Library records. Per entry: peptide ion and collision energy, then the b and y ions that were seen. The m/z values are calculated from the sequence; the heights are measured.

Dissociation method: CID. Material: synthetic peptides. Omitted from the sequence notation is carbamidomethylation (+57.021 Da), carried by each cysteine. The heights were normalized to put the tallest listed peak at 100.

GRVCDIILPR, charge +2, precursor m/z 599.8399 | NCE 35
175.119 13 y1
214.130 4 b2
272.172 14 y2
306.216 1 y5^2
313.198 3 b3
351.174 2 b6^2
385.256 12 y3
443.744 11 y7^2
464.258 1 b8^2
473.229 3 b4
493.279 7 y8^2
498.340 14 y4
571.329 10 y9^2
588.256 95 b5
611.424 100 y5
701.340 8 b6
726.451 11 y6
814.424 17 b7
886.482 14 y7
927.508 30 b8
985.550 17 y8
1024.561 17 b9

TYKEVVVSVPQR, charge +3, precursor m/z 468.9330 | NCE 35
152.092 1 y2^2
175.119 1 y1
197.110 1 b3^2
200.619 7 y3^2
250.153 2 y4^2
265.118 1 b2
293.669 3 y5^2
303.178 1 y2
311.166 1 b5^2
343.203 12 y6^2
360.700 5 b6^2
392.737 2 y7^2
393.213 2 b3
400.230 100 y3
410.234 23 b7^2
442.272 1 y8^2
453.750 10 b8^2
499.299 6 y4
503.284 52 b9^2
522.256 1 b4
551.811 1 b10^2
570.840 2 y10^2
586.331 21 y5
615.840 1 b11^2
621.324 2 b5
685.399 5 y6
720.393 13 b6
784.468 1 y7
819.461 4 b7
906.493 4 b8
1005.562 2 b9
1102.614 1 b10

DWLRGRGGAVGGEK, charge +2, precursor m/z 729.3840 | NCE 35
276.155 1 y2
302.114 1 b2
309.166 1 y7^2
333.177 2 y3
390.198 1 y4
415.198 1 b3
421.225 1 b7^2
444.238 1 y10^2
449.736 1 b8^2
485.254 2 b9^2
489.267 1 y5
522.289 2 y11^2
534.789 2 b10^2
560.304 1 y6
563.299 1 b11^2
571.299 3 b4
578.831 1 y12^2
617.325 1 y7
628.320 1 b5
656.331 19 b13^2
671.871 100 y13^2
674.347 5 y8
784.421 2 b6
830.448 1 y9
841.443 1 b7
887.469 3 y10
898.464 2 b8
969.501 1 b9
1043.570 1 y11
1068.570 2 b10
1125.591 1 b11
1156.655 1 y12
1182.613 1 b12
1311.655 1 b13

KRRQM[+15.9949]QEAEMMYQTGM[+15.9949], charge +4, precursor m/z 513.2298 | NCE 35
147.773 1 b3^3
166.053 16 y1
190.459 1 b4^3
221.156 1 b3^2
223.075 6 y2
282.157 1 b6^3
285.185 1 b4^2
285.203 1 b2
324.122 10 y3
325.171 3 b7^3
348.850 2 b8^3
358.703 2 b5^2
391.865 16 b9^3
422.732 5 b6^2
435.545 82 b10^3
441.304 5 b3
452.181 23 y4
487.253 14 b7^2
522.772 5 b8^2
533.579 24 b12^3
569.363 3 b4
576.266 27 b13^3
587.293 41 b9^2
609.948 19 b14^3
615.244 61 y5
628.955 89 b15^3
641.272 10 y15^3
652.814 100 b10^2
716.398 3 b5
718.334 57 b11^2
746.285 17 y6
799.865 4 b12^2
844.457 2 b6
877.325 3 y7
883.354 1 y14^2
914.419 1 b14^2
961.405 1 y15^2
973.500 1 b7
1006.368 1 y8
1044.537 1 b8

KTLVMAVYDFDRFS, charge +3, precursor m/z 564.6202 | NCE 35
172.121 1 b3^2
205.113 1 y3^2
230.150 1 b2
253.118 6 y2
287.175 1 b5^2
322.694 2 b6^2
336.161 8 y5^2
343.234 1 b3
372.228 11 b7^2
393.674 9 y6^2
409.219 5 y3
442.302 7 b4
453.760 12 b8^2
475.206 27 y7^2
511.273 25 b9^2
524.246 26 y4
560.259 1 y9^2
573.343 6 b5
584.807 8 b10^2
625.779 3 y10^2
642.321 4 b11^2
644.380 19 b6
671.315 23 y5
675.313 1 y11^2
720.371 65 b12^2
731.855 1 y12^2
743.448 41 b7
782.379 3 y13^2
786.342 23 y6
793.905 100 b13^2
906.512 6 b8
949.405 12 y7
1021.539 5 b9
1048.473 1 y8
1119.510 1 y9
1168.607 1 b10

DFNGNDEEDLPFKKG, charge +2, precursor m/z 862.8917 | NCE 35
263.103 1 b2
332.229 9 y3
377.146 2 b3
434.167 3 b4
467.256 1 y8^2
479.298 5 y4
548.210 4 b5
576.350 92 y5
589.290 2 y10^2
646.312 10 y11^2
663.237 8 b6
674.823 15 y12^2
689.434 69 y6
731.844 39 y13^2
761.328 2 b13^2
792.279 4 b7
804.461 19 y7
805.378 100 y14^2
825.376 6 b14^2
921.322 7 b8
933.504 13 y8
1036.349 25 b9
1062.547 28 y9
1149.433 24 b10
1177.573 14 y10
1246.486 1 b11
1291.616 6 y11
1348.638 14 y12
1393.554 3 b12
1462.681 4 y13
1521.649 2 b13

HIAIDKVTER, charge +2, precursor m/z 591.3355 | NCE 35
175.119 1 y1
251.150 27 b2
275.653 1 b5^2
304.162 11 y2
316.690 1 y5^2
322.187 4 b3
374.203 1 y6^2
389.235 1 b7^2
405.209 3 y3
430.745 2 y7^2
435.271 4 b4
466.264 4 y8^2
504.278 4 y4
504.280 4 b9^2
522.806 21 y9^2
550.298 12 b5
632.373 22 y5
678.393 2 b6
747.400 15 y6
777.462 1 b7
860.484 15 y7
878.509 1 b8
931.521 100 y8
1007.552 3 b9
1044.605 9 y9

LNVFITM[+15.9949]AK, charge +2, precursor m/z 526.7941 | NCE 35
218.150 3 y2
228.134 46 b2
290.162 1 y5^2
327.203 27 b3
363.696 2 y6^2
365.185 8 y3
413.231 21 y7^2
466.233 38 y4
470.252 12 y8^2
474.271 16 b4
579.317 47 y5
587.355 12 b5
688.403 4 b6
726.385 100 y6
825.454 58 y7
835.438 4 b7
906.475 7 b8
939.497 6 y8